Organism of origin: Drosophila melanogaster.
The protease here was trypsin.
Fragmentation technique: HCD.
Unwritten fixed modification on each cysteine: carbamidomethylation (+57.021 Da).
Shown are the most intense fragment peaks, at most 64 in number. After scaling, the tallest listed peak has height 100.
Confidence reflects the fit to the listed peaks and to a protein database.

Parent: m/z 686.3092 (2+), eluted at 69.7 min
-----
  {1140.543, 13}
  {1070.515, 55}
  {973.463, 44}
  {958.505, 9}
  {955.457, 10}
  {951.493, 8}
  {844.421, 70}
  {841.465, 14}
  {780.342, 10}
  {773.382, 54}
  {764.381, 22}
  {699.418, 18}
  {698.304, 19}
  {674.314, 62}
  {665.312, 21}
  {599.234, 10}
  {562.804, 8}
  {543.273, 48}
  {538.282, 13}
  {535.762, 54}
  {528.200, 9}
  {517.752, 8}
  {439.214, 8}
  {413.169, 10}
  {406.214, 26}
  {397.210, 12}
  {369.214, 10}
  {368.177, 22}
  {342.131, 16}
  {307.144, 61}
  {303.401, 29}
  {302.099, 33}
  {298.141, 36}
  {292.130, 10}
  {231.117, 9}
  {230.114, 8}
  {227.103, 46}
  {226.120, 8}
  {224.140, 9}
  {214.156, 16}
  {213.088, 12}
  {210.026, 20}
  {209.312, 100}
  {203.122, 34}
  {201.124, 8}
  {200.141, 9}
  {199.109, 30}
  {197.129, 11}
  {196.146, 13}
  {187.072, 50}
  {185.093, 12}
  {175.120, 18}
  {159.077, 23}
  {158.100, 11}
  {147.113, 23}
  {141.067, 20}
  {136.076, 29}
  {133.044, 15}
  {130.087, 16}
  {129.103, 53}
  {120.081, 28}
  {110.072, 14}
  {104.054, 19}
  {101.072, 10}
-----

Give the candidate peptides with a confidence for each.
ADDPEAVMHVCK
Confidence: 99%

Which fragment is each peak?
147.113 → y1
307.144 → y2
406.214 → y3
543.273 → y4
674.314 → y5
773.382 → y6
844.421 → y7
973.463 → y8
1070.515 → y9
535.762 → y9(2+)
187.072 → b2
302.099 → b3
528.200 → b5
599.234 → b6
698.304 → b7
129.103 → y1-H2O
130.087 → y1-NH3
955.457 → y8-H2O
159.077 → a2
185.093 → internal-DP-CO
199.109 → internal-PE-CO
203.122 → internal-VM-CO
213.088 → internal-DP
227.103 → internal-PE
231.117 → internal-VM
298.141 → internal-PEA
342.131 → internal-DPE
368.177 → internal-VMH
397.210 → internal-PEAV
413.169 → internal-DPEA
439.214 → internal-AVMH
665.312 → internal-PEAVMH
104.054 → imm. M
110.072 → imm. H
133.044 → imm. C(cam)

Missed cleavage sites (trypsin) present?
None were missed.

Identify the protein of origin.
2-oxoglutarate dehydrogenase, mitochondrial (Ogdh1, A8JNU6), residues 471 to 482.

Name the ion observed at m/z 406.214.
m/z 406.214 is due to y3, that is, the last 3 residues (VCK), charge 1+.

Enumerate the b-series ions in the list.
b2, b3, b5, b6 and b7.